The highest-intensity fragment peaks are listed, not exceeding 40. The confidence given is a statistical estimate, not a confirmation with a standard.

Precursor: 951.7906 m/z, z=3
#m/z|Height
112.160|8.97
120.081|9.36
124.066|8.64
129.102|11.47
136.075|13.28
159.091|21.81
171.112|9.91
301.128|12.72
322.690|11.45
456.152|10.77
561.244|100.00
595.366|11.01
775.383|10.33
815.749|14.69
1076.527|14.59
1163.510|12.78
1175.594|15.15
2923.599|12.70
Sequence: LFGPTSSLC(cam)LVSGSGVQWSDTLPEC(cam)R - possible
Fragment ions:
ion	m/z
imm(F)	120.081
imm(W)	159.091
y4	561.244
y6	775.383
b10	1076.527
y9	1163.510
b11	1175.594

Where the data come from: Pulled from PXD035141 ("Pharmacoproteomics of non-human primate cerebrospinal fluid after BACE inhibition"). The biological material was derived from Macaca mulatta. Conditions of this sample: material: cerebrospinal fluid. Digested with trypsin. Fragmentation by HCD; spectra measured on Q Exactive.